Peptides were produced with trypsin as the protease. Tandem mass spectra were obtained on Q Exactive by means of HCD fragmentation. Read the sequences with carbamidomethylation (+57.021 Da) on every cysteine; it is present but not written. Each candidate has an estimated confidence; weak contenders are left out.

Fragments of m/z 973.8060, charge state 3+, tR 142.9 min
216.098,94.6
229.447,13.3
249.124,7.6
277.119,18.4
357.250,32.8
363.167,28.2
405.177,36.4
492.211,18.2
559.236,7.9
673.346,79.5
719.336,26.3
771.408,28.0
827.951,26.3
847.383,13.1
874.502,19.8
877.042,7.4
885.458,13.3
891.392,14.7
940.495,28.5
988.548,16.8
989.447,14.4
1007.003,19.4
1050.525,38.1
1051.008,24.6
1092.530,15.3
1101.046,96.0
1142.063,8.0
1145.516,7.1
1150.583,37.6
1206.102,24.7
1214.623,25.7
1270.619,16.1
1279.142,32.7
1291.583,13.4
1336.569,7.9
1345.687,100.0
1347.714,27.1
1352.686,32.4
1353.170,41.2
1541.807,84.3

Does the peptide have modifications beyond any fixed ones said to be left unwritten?
No, there is none to report.

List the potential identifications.
SQFEQVTSNEDLPVPMENPYKEPLK (firm)

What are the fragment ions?
216.098 -> b2, 249.124 -> internal FE-CO, 277.119 -> internal FE, 357.250 -> y3, 363.167 -> b3, 405.177 -> internal QFE, 492.211 -> b4, 673.346 -> y11 2+, 719.336 -> b6, 771.408 -> y13 2+, 827.951 -> y14 2+, 874.502 -> y7, 885.458 -> y15 2+, 988.548 -> y8, 1007.003 -> y17 2+, 1050.525 -> y18 2+, 1092.530 -> y19-NH3 2+, 1101.046 -> y19 2+, 1142.063 -> y20-NH3 2+, 1150.583 -> y20 2+, 1206.102 -> y21-NH3 2+, 1214.623 -> y21 2+, 1270.619 -> y22-NH3 2+, 1279.142 -> y22 2+, 1345.687 -> y11, 1541.807 -> y13